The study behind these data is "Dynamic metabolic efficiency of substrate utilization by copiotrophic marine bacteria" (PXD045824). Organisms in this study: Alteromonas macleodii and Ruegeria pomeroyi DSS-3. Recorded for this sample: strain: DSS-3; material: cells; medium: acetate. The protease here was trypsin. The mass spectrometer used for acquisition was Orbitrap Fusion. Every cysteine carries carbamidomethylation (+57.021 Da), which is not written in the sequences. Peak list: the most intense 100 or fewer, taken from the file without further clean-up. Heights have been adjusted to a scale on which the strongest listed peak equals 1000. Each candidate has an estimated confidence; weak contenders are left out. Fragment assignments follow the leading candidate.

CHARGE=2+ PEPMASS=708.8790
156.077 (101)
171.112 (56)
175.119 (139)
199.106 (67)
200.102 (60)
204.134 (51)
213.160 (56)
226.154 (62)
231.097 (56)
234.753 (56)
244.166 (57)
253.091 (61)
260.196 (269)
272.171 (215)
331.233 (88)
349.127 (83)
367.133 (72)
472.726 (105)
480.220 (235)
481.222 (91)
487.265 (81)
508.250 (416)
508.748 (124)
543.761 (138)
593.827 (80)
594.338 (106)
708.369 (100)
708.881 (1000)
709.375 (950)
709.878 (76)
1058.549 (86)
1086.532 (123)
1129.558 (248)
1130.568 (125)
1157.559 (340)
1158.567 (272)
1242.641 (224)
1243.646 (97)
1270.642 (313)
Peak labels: 260.20 = y2, 331.23 = y3, 593.83 = y11 2+, 231.10 = b2, 472.73 = b8 2+, 508.25 = b9 2+, 1086.53 = b10, 543.76 = b10 2+, 1157.56 = b11, 1270.64 = b12, 1129.56 = a11, 1242.64 = a12, 708.88 = p 2+, 508.75 = b9 2+ iso1, 1130.57 = a11 iso1, 1158.57 = b11 iso1, 1243.65 = a12 iso1
Leading candidate: TEMRPVTEAAAIK 99%
PTMs: none | Elemental formula: C60H105N17O20S | Cleavages seen: 6 of 12 | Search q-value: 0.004 | Order not fixed by the main ion series: T1-E2, M3-E8